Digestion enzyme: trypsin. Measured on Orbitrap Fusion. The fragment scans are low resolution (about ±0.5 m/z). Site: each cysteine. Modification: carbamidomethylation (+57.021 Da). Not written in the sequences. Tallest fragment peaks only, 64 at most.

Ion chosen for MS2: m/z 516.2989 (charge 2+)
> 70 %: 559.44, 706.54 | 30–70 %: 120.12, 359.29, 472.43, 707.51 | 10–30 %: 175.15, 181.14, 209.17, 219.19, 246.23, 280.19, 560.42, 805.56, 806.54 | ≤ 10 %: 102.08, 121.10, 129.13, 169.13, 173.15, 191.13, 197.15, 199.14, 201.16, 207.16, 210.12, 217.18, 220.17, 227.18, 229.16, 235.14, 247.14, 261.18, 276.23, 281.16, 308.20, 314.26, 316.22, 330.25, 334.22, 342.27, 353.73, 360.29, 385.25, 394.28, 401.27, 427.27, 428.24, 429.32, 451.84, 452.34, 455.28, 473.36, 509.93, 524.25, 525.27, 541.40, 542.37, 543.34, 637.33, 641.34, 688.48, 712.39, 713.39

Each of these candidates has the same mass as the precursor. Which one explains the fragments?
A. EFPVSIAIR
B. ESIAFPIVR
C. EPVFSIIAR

Candidate C. In terms of matched b and y ions, the counts are 8 for A, 6 for B and 11 for C.

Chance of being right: 99%
Fragment annotation: 102.08 -> a1, 120.12 -> immonium F, 175.15 -> y1, 199.14 -> a2, 209.17 -> b2-H2O, 227.18 -> b2, 229.16 -> y2-NH3, 246.23 -> y2, 280.19 -> y5++, 308.20 -> b3-H2O, 342.27 -> y3-NH3, 359.29 -> y3, 360.29 -> y3 13C, 472.43 -> y4, 473.36 -> b4, 541.40 -> y5-H2O, 559.44 -> y5, 688.48 -> y6-H2O, 706.54 -> y6, 707.51 -> y6 13C, 805.56 -> y7, 806.54 -> y7 13C